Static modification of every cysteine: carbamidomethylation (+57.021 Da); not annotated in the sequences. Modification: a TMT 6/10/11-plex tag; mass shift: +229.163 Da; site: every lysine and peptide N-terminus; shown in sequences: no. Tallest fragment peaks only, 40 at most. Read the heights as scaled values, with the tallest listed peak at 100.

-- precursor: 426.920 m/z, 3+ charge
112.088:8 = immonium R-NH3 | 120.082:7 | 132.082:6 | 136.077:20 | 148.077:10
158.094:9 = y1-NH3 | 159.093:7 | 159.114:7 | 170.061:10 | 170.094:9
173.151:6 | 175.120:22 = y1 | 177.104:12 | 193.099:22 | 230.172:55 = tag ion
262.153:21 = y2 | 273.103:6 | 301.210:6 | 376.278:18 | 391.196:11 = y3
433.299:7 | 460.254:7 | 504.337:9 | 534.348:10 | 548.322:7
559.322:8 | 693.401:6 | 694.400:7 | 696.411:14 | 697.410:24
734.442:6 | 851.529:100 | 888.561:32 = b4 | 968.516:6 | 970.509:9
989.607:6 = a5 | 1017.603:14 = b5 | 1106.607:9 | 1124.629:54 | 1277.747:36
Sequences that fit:
1) VKSDESR (strong)
Formula: C48[13C]8H97N13[15N]2O18 | Bond coverage: 3 of 6 | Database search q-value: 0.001 | Source protein: serine-type D-Ala-D-Ala carboxypeptidase (dac, Q0KEW8) | Observed mass: 1277.738 Da | Residues whose order the peaks leave open: V1-D4

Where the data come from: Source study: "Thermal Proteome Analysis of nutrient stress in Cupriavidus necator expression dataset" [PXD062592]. Derived from Cupriavidus necator H16. Recorded for this sample: strain: H16; material: cells. Proteolysis: trypsin. Instrument for these spectra: Q Exactive. Multiply charged fragments may be listed at their singly charged m/z, since the data were charge-deconvoluted.